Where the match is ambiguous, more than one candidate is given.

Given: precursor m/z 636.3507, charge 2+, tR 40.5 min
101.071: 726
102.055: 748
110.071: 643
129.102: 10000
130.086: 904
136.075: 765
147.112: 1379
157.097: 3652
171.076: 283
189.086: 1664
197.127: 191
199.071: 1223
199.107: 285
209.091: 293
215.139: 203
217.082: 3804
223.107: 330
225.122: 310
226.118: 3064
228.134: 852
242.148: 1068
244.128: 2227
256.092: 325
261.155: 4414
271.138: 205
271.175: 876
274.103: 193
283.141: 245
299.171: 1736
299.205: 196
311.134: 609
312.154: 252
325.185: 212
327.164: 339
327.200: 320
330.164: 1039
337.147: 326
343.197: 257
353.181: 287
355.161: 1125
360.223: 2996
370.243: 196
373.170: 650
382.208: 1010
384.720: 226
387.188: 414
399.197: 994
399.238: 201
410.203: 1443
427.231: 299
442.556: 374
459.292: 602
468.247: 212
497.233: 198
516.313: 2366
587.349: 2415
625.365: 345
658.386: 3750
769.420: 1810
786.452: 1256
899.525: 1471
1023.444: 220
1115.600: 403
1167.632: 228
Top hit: GVSELQAAGVVNK
Match probability: 99%
Modifications: none
Backbone bonds with an ion: 11 of 12
From protein: FTR1 family protein (HMPREF9195_02241, A0AA87NKS6)
Position in protein: 360-372
Neutral mass: 1270.687 Da
Annotated peaks: a2+ (129.102), y2+ (261.155), int(SE) (217.082), y7+ (658.386), b2+ (157.097), b3-H2O+ (226.118), y3+ (360.223), y6+ (587.349), y5+ (516.313), b3+ (244.128), y8-NH3+ (769.420), int(AAGV) (299.171), int(SE-CO) (189.086), y9+ (899.525), y1+ (147.112), y8+ (786.452), int(SE-H2O) (199.071), b4-H2O+ (355.161), int(LQ) (242.148), int(SEL) (330.164), y1-NH3+ (130.086), int(AGV) (228.134), imm E (102.055), imm Q (101.071), b4+ (373.170), y4+ (459.292), y11+ (1115.600), int(AGVV) (327.200), y3-NH3+ (343.197), int(SEL-H2O) (312.154), b5-H2O+ (468.247), int(QAA) (271.138)

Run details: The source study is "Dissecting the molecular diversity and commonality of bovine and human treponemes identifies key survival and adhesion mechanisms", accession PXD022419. Sample details: material: cell pellet. The enzyme used for digestion was trypsin. The data come from Q Exactive.